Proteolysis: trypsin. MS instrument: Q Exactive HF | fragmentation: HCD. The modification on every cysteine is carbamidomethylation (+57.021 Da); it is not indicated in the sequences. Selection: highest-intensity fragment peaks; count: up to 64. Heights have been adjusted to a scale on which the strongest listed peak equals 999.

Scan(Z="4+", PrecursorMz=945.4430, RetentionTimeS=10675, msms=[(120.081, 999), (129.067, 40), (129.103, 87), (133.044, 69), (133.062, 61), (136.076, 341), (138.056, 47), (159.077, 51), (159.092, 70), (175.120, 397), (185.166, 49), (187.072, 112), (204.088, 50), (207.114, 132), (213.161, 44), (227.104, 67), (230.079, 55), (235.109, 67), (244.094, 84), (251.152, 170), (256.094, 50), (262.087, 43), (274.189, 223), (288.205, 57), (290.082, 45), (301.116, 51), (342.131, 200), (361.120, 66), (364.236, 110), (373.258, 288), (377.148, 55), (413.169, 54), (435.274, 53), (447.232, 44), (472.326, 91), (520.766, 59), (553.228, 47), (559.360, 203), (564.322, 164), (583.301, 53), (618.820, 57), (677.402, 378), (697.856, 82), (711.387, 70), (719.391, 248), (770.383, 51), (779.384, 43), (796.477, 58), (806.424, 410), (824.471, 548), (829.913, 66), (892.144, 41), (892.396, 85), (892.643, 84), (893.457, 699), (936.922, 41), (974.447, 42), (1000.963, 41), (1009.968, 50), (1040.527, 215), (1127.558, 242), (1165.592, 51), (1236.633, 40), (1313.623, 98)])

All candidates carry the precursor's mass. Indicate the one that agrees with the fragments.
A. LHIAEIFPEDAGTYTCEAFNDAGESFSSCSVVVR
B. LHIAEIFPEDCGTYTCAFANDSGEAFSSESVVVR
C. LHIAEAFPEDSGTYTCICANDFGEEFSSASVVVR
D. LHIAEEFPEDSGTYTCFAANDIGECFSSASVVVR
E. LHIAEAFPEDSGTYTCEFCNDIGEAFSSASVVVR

A fits best. Match counts for b and y ions: 28 for A, 13 for B, 9 for C, 9 for D and 9 for E.

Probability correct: 0.99
Assigned peaks: Imm-F (120.081); y8 (893.457); b7 (824.471); y7 (806.424); y1 (175.120); b6 (677.402); Imm-Y (136.076); y3 (373.258); y6 (719.391); y10 (1127.558); y2 (274.189); y9 (1040.527); y5 (559.360); int(PED) (342.131); b2 (251.152); b5 (564.322); int(SF-CO) (207.114); int(DA) (187.072); b3 (364.236); y12 (1313.623); y4 (472.326); int(DAG) (244.094); b13++ (697.856); Imm-C(cam) (133.044); int(SF) (235.109); int(PE) (227.104); b15++ (829.913); int(CEA) (361.120); y9++ (520.766); a7 (796.477); b11++ (618.820); int(FND) (377.148); int(ND) (230.079); int(PEDA) (413.169); b10++ (583.301); b4 (435.274); b10 (1165.592); int(GT) (159.077); int(NDA) (301.116); b14-H2O++ (770.383); b18++ (1009.968); int(CE) (290.082); y8++ (447.232); int(TC) (262.087); b14++ (779.384); b17++ (974.447); b18-H2O++ (1000.963); int(AG) (129.067); b11 (1236.633)